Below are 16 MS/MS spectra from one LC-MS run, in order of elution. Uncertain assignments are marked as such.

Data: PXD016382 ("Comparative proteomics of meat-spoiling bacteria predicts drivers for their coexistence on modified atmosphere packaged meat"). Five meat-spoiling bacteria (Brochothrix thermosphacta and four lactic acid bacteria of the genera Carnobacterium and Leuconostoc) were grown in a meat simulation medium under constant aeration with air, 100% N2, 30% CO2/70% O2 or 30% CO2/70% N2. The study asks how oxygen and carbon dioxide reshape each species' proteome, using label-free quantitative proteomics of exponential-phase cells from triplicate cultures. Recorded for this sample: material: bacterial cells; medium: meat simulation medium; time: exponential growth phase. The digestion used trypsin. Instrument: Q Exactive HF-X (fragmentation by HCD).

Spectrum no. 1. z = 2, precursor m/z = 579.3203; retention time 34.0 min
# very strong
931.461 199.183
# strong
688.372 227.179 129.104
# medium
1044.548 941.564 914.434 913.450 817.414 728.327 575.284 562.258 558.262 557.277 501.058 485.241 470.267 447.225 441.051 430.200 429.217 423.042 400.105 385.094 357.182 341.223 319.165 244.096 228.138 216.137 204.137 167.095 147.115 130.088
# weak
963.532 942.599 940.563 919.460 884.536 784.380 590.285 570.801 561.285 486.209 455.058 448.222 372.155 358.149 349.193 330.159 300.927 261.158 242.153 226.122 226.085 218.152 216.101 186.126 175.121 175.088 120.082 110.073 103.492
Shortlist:
* IINELQQN[+0.9840]GK	99%
Precursor mass error: +14.9 ppm
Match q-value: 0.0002
From protein: Trypsin-like peptidase domain-containing protein (RAK27_14345, A0AAW9KCJ5)
Protein's organism: Carnobacterium maltaromaticum
Labelled peaks: 147.115 [y1], 204.137 [y2], 319.165 [y3], 447.225 [y4], 575.284 [y5], 688.372 [y6], 817.414 [y7], 931.461 [y8], 1044.548 [y9], 227.179 [b2], 341.223 [b3], 470.267 [b4], 129.104 [y1-H2O], 130.088 [y1-NH3], 186.126 [y2-H2O], 429.217 [y4-H2O], 430.200 [y4-NH3], 558.262 [y5-NH3], 913.450 [y8-H2O], 914.434 [y8-NH3], 199.183 [a2], 570.801 [prec-NH3²⁺], 216.101 [internal NE-CO], 226.085 [internal NE-H2O], 228.138 [internal IN], 242.153 [internal LQ], 244.096 [internal NE], 357.182 [internal INE], 372.155 [internal QQN[+0.9840]], 485.241 [internal NELQ]

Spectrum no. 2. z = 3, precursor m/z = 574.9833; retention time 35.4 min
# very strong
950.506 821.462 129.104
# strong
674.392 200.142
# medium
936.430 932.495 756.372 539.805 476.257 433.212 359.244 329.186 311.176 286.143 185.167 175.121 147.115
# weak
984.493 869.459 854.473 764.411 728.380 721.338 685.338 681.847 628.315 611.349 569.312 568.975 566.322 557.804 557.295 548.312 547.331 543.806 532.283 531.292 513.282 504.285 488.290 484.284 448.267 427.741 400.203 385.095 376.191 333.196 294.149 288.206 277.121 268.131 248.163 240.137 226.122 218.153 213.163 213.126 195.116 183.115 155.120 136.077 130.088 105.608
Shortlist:
* IRQDN[+0.9840]GALDKYSITK	95%
Precursor mass error: +19.3 ppm
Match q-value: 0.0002
From protein: DNA-directed RNA polymerase subunit beta (rpoB, A0AAW9JRT0)
Protein's organism: Carnobacterium maltaromaticum
Labelled peaks: 147.115 [y1], 248.163 [y2], 611.349 [y5], 854.473 [y7], 427.741 [y7²⁺], 484.284 [y8²⁺], 548.312 [y10²⁺], 513.282 [b4], 628.315 [b5], 685.338 [b6], 756.372 [b7], 869.459 [b8], 984.493 [b9], 681.847 [b12²⁺], 129.104 [y1-H2O], 130.088 [y1-NH3], 539.805 [y10-NH3²⁺], 728.380 [a7], 568.975 [prec-H2O³⁺], 569.312 [prec-NH3³⁺], 136.077 [imm. Y]

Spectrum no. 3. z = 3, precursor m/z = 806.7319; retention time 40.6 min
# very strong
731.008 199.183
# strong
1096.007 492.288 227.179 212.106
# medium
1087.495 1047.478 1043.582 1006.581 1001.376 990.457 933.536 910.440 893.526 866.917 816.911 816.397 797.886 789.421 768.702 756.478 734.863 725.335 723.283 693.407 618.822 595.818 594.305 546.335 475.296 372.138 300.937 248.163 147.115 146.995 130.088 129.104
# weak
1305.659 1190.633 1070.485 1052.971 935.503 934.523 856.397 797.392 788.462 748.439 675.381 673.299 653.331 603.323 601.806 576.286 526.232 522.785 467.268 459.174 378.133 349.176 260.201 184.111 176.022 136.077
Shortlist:
* ILPNC[+57.0215]STYYDEQGQKQPFTK at M+1	99%
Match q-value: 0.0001
From protein: P-type Ca(2+) transporter (RAK27_13130, A0AAW9K151)
Protein's organism: Carnobacterium maltaromaticum
Labelled peaks: 147.115 [y1], 248.163 [y2], 492.288 [y4], 748.439 [y6], 933.536 [y8], 467.268 [y8²⁺], 1190.633 [y10], 595.818 [y10²⁺], 1305.659 [y11], 653.331 [y11²⁺], 734.863 [y12²⁺], 816.397 [y13²⁺], 866.917 [y14²⁺], 910.440 [y15²⁺], 990.457 [y16²⁺], 1047.478 [y17²⁺], 1096.007 [y18²⁺], 731.008 [y18³⁺], 768.702 [y19³⁺], 227.179 [b2], 129.104 [y1-H2O], 130.088 [y1-NH3], 603.323 [y5-NH3], 1043.582 [y9-H2O], 522.785 [y9-NH3²⁺], 1087.495 [y18-NH3²⁺], 199.183 [a2], 184.111 [internal PN-CO], 212.106 [internal PN], 372.138 [internal PNC[+57.0215]], 459.174 [internal PNC[+57.0215]S], 723.283 [internal PNC[+57.0215]STY], 136.077 [imm. Y]

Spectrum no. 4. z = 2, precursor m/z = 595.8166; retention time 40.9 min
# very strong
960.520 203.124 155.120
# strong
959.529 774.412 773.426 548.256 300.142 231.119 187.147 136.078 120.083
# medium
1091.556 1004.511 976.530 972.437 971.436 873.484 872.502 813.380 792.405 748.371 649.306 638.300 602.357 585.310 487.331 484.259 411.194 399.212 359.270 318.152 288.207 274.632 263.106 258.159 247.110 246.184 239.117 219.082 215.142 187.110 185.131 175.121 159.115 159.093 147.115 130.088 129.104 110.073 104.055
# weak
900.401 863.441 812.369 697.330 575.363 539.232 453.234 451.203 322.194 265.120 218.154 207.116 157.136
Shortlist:
* VMSVGDN[+0.9840]QLVK	98%
Precursor mass error: +14.6 ppm
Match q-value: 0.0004
From protein: Glyceraldehyde-3-phosphate dehydrogenase (gap, A0AAW9JVP1)
Protein's organism: Carnobacterium maltaromaticum
Labelled peaks: 147.115 [y1], 246.184 [y2], 359.270 [y3], 487.331 [y4], 602.357 [y5], 774.412 [y7], 873.484 [y8], 960.520 [y9], 1091.556 [y10], 231.119 [b2], 318.152 [b3], 129.104 [y1-H2O], 130.088 [y1-NH3], 300.142 [b3-H2O], 399.212 [b4-H2O], 203.124 [a2], 104.055 [imm. M]

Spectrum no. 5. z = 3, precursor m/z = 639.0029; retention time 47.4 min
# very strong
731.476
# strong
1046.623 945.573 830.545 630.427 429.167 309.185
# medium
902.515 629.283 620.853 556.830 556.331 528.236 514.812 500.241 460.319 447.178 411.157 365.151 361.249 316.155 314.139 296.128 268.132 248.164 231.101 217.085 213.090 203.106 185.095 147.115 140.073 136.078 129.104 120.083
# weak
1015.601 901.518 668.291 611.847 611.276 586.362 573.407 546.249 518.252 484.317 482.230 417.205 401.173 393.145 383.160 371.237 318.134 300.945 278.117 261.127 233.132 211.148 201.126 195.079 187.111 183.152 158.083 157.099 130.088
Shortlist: no peptide assigned

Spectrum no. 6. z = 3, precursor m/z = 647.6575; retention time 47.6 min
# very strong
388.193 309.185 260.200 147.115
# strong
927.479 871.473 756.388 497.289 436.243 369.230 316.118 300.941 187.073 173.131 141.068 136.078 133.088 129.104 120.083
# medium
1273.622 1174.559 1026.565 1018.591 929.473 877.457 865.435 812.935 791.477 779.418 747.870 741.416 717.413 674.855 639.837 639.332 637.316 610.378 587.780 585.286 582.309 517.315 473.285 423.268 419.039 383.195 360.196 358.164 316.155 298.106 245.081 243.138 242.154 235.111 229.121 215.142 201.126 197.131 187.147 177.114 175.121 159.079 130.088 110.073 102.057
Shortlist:
* ADELYANHVGEMLQPPR at M+1	99%
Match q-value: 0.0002
From protein: Ribosome biogenesis GTPase YqeH (yqeH, A0AAW9JXT8)
Protein's organism: Carnobacterium maltaromaticum
Labelled peaks: 175.121 [y1], 369.230 [y3], 497.289 [y4], 610.378 [y5], 741.416 [y6], 927.479 [y8], 1026.565 [y9], 582.309 [y10²⁺], 639.332 [y11²⁺], 674.855 [y12²⁺], 756.388 [y13²⁺], 812.935 [y14²⁺], 877.457 [y15²⁺], 187.073 [b2], 316.118 [b3], 747.870 [y13-NH3²⁺], 298.106 [b3-H2O], 159.079 [a2], 358.164 [internal DEL], 102.057 [imm. E], 110.073 [imm. H], 136.078 [imm. Y], 639.837 [y11²⁺+i]

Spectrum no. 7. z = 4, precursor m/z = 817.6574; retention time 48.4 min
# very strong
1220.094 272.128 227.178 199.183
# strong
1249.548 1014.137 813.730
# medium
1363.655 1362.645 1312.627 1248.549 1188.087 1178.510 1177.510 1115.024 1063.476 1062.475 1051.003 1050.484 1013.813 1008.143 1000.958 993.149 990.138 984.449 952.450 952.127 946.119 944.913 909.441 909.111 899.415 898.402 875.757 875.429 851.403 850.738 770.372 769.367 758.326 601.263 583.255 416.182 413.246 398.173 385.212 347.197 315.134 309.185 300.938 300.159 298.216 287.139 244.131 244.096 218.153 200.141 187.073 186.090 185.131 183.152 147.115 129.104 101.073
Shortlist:
* ILADQTGQPIEVIEKDTDRDNFM[+15.9949]SADEAK at M+2	90%
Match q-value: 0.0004
From protein: ATP-dependent Clp protease proteolytic subunit (clpP, A0AAW9JQK9)
Protein's organism: Carnobacterium maltaromaticum
Labelled peaks: 147.115 [y1], 218.153 [y2], 347.197 [y3], 758.326 [y13²⁺], 1000.958 [y17²⁺], 1050.484 [y18²⁺], 1115.024 [y19²⁺], 1220.094 [y21²⁺], 813.730 [y21³⁺], 1312.627 [y23²⁺], 875.429 [y23³⁺], 909.111 [y24³⁺], 990.138 [y26³⁺], 1013.813 [y27³⁺], 227.178 [b2], 298.216 [b3], 413.246 [b4], 129.104 [y1-H2O], 200.141 [y2-H2O], 1188.087 [y21-CH4SO²⁺], 199.183 [a2], 185.131 [internal LA], 186.090 [internal GQ], 187.073 [internal AD], 244.096 [internal DQ], 244.131 [internal KD], 287.139 [internal QTG], 300.159 [internal LAD], 315.134 [internal ADQ], 416.182 [internal ADQT], 101.073 [imm. Q], 875.757 [y23³⁺+i], 909.441 [y24³⁺+i]

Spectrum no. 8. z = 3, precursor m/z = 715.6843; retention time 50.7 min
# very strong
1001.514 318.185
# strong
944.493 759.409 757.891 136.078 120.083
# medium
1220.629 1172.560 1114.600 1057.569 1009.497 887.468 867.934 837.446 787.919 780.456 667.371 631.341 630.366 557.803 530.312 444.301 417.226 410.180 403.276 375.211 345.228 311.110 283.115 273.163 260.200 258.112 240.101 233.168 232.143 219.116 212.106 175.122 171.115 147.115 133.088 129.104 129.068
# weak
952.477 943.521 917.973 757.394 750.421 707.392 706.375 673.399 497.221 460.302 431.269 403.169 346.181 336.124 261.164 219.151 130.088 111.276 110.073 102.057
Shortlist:
* M[+15.9949]YVC[+57.0215]GPTVYNYIHIGNAR at M+1	99%
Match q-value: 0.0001
Labelled peaks: 175.122 [y1], 417.226 [y4], 530.312 [y5], 667.371 [y6], 780.456 [y7], 943.521 [y8], 1057.569 [y9], 1220.629 [y10], 759.409 [y13²⁺], 787.919 [y14²⁺], 867.934 [y15²⁺], 311.110 [b2], 410.180 [b3], 346.181 [b3-CH4SO], 283.115 [a2], 110.073 [imm. H], 136.078 [imm. Y]

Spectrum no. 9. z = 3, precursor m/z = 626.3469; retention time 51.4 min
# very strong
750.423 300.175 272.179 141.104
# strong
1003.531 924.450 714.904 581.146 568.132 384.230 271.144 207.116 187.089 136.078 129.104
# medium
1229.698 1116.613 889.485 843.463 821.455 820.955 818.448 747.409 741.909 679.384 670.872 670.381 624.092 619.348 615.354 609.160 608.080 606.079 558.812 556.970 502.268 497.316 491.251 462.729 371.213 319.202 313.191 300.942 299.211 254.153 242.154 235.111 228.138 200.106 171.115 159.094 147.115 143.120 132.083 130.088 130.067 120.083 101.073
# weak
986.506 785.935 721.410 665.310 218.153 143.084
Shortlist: unknown

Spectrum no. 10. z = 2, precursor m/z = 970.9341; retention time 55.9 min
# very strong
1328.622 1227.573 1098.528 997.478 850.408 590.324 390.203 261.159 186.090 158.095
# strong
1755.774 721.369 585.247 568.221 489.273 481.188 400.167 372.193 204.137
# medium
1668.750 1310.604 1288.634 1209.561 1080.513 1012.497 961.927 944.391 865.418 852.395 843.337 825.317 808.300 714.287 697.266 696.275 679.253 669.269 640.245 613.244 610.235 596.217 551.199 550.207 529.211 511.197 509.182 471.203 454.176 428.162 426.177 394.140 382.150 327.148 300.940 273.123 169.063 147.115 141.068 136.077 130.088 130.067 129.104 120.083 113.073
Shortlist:
* NASN[-17.0265]GWTETFEMTVEGGK	70%
Labelled peaks: 147.115 [y1], 204.137 [y2], 261.159 [y3], 390.203 [y4], 489.273 [y5], 590.324 [y6], 721.369 [y7], 850.408 [y8], 997.478 [y9], 1098.528 [y10], 1227.573 [y11], 1328.622 [y12], 1668.750 [y15], 1755.774 [y16], 186.090 [b2], 273.123 [b3], 613.244 [b6], 714.287 [b7], 843.337 [b8], 944.391 [b9], 129.104 [y1-H2O], 130.088 [y1-NH3], 372.193 [y4-H2O], 1080.513 [y10-H2O], 1209.561 [y11-H2O], 1310.604 [y12-H2O], 169.063 [b2-NH3], 596.217 [b6-NH3], 697.266 [b7-NH3], 158.095 [a2], 585.247 [a6], 961.927 [prec-H2O²⁺], 428.162 [internal SN[-17.0265]GW], 120.083 [imm. F]

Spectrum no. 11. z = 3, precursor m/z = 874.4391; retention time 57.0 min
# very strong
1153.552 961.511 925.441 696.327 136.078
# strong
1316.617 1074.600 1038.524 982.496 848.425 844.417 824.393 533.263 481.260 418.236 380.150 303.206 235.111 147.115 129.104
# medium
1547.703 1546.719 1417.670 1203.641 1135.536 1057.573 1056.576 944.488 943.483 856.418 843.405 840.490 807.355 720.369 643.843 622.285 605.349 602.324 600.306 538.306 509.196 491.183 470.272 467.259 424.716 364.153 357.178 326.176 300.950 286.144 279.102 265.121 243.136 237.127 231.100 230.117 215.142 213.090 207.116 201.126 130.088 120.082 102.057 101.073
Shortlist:
* YAEKLDQLIETYDLTQYDDGVK at M+1	99%
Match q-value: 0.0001
From protein: Peptidoglycan hydrolase (RAK27_04775, A0AAW9K3L9)
Protein's organism: Carnobacterium maltaromaticum
Labelled peaks: 147.115 [y1], 303.206 [y3], 418.236 [y4], 533.263 [y5], 696.327 [y6], 824.393 [y7], 925.441 [y8], 1038.524 [y9], 1153.552 [y10], 1316.617 [y11], 1417.670 [y12], 1546.719 [y13], 235.111 [b2], 364.153 [b3], 720.369 [b6], 848.425 [b7], 424.716 [b7²⁺], 961.511 [b8], 481.260 [b8²⁺], 1074.600 [b9], 1203.641 [b10], 602.324 [b10²⁺], 129.104 [y1-H2O], 130.088 [y1-NH3], 807.355 [y7-NH3], 1135.536 [y10-H2O], 944.488 [b8-NH3], 1056.576 [b9-H2O], 1057.573 [b9-NH3], 643.843 [b11-H2O²⁺], 207.116 [a2], 213.090 [internal ET-H2O], 215.142 [internal LT], 230.117 [internal TQ], 231.100 [internal ET], 237.127 [internal TY-CO], 243.136 [internal IE], 265.121 [internal TY], 279.102 [internal YD], 380.150 [internal TYD], 509.196 [internal ETYD], 101.073 [imm. Q], 102.057 [imm. E], 136.078 [imm. Y]

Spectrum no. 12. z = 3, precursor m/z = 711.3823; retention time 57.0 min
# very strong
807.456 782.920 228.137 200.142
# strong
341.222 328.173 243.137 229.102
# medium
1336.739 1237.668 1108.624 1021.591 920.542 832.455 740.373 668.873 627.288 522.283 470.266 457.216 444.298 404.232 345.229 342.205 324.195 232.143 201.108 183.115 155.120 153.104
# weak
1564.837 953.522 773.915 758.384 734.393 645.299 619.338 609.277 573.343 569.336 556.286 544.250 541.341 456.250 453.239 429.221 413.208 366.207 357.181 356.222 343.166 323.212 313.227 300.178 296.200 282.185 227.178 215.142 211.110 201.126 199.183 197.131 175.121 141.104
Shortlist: not identified

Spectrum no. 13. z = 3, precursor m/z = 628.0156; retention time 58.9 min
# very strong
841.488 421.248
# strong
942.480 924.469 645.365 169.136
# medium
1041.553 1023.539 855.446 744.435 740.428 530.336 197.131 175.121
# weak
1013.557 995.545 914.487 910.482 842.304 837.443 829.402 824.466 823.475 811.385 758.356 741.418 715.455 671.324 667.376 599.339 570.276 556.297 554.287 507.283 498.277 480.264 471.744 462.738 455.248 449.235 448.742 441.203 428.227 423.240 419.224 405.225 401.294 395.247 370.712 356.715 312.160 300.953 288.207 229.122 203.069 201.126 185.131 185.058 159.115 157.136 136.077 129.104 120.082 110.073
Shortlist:
* ALTHGFLDSVPVDEILR	99%
Precursor mass error: +13.5 ppm
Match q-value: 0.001
From protein: ATP synthase subunit alpha (atpA, A0AAW9K0G7)
Protein's organism: Carnobacterium maltaromaticum
Labelled peaks: 175.121 [y1], 288.207 [y2], 401.294 [y3], 530.336 [y4], 645.365 [y5], 744.435 [y6], 841.488 [y7], 421.248 [y7²⁺], 185.131 [b2], 423.240 [b4], 480.264 [b5], 370.712 [b7²⁺], 855.446 [b8], 428.227 [b8²⁺], 942.480 [b9], 471.744 [b9²⁺], 1041.553 [b10], 823.475 [y7-H2O], 824.466 [y7-NH3], 837.443 [b8-H2O], 419.224 [b8-H2O²⁺], 924.469 [b9-H2O], 462.738 [b9-H2O²⁺], 1023.539 [b10-H2O], 157.136 [a2], 395.247 [a4], 914.487 [a9], 1013.557 [a10], 169.136 [internal VP-CO], 185.058 [internal DS-H2O], 197.131 [internal VP], 201.126 [internal LD-CO], 203.069 [internal DS], 229.122 [internal LD], 312.160 [internal PVD], 441.203 [internal PVDE], 455.248 [internal HGFL], 554.287 [internal PVDEI], 667.376 [internal PVDEIL], 110.073 [imm. H], 120.082 [imm. F]

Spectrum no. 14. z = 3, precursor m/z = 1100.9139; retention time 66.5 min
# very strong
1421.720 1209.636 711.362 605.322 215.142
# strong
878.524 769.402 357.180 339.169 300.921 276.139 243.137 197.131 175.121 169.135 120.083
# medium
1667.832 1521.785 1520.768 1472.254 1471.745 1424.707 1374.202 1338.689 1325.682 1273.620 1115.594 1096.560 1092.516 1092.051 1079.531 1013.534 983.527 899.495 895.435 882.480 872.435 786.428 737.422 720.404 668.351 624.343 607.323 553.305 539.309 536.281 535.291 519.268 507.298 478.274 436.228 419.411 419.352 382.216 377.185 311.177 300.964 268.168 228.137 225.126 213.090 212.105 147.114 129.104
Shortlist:
* EINPVALQN[+0.9840]YLTFQFVPDPETLTENIHR at M+1	60%
* EINPVALQNYLTFQ[+0.9840]FVPDPETLTENIHR at M+1	15%
* EINPVALQ[+0.9840]NYLTFQFVPDPETLTENIHR at M+1	15%
From protein: asparagine synthase (glutamine-hydrolyzing) (asnB, A0AAW9JPU1)
Protein's organism: Carnobacterium maltaromaticum
Labelled peaks, assuming the first: 175.121 [y1], 539.309 [y4], 668.351 [y5], 769.402 [y6], 882.480 [y7], 983.527 [y8], 1209.636 [y10], 605.322 [y10²⁺], 1421.720 [y12], 711.362 [y12²⁺], 1520.768 [y13], 1667.832 [y14], 1338.689 [y22²⁺], 1374.202 [y23²⁺], 1472.254 [y25²⁺], 243.137 [b2], 357.180 [b3], 553.305 [b5], 624.343 [b6], 737.422 [b7], 1273.620 [y21-NH3²⁺], 225.126 [b2-H2O], 339.169 [b3-H2O], 436.228 [b4-H2O], 535.291 [b5-H2O], 536.281 [b5-NH3], 607.323 [b6-NH3], 720.404 [b7-NH3], 215.142 [a2], 169.135 [internal PV-CO], 197.131 [internal PV], 212.105 [internal NP], 213.090 [internal PD], 228.137 [internal IN], 268.168 [internal PVA], 276.139 [internal FQ], 311.177 [internal NPV], 377.185 [internal TFQ], 120.083 [imm. F], 1521.785 [y13+i]

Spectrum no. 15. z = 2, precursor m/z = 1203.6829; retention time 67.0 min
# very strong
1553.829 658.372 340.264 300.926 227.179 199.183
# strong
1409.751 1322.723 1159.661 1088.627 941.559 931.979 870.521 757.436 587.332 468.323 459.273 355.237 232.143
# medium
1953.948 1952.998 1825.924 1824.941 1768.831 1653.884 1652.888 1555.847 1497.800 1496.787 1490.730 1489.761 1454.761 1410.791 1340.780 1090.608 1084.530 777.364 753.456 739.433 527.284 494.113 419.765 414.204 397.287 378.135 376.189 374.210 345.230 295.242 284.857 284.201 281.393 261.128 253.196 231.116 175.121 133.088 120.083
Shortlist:
* IILIGAGDVGSSYAFALVAQNIGR at M+1	99%
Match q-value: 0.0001
From protein: L-lactate dehydrogenase (ldh, A0AAW9JV33)
Protein's organism: Carnobacterium maltaromaticum
Labelled peaks: 175.121 [y1], 232.143 [y2], 345.230 [y3], 459.273 [y4], 587.332 [y5], 658.372 [y6], 757.436 [y7], 870.521 [y8], 941.559 [y9], 1088.627 [y10], 1159.661 [y11], 1322.723 [y12], 1409.751 [y13], 1496.787 [y14], 1553.829 [y15], 1652.888 [y16], 1824.941 [y18], 1952.998 [y20], 227.179 [b2], 340.264 [b3], 753.456 [b8], 199.183 [a2], 284.201 [internal LIG], 355.237 [internal LIGA], 397.287 [internal ILIG], 120.083 [imm. F], 1497.800 [y14+i], 1653.884 [y16+i]

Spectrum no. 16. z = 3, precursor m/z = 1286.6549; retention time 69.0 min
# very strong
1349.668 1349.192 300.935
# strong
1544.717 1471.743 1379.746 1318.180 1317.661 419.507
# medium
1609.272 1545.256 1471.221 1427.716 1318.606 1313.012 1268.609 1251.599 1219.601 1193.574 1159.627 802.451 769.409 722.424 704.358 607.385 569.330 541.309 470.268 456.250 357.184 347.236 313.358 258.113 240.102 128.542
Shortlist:
* VVEQLAEFSGVPVWNGLTDEWHPTQMIADFLTVK at M+1	90%
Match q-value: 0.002
From protein: Ornithine carbamoyltransferase (argF, A0AAW9K323)
Protein's organism: Carnobacterium maltaromaticum
Labelled peaks: 347.236 [y3], 607.385 [y5], 1251.599 [y21²⁺], 1349.668 [y23²⁺], 1427.716 [y25²⁺], 1471.221 [y26²⁺], 1609.272 [y28²⁺], 456.250 [b4], 569.330 [b5], 769.409 [b7]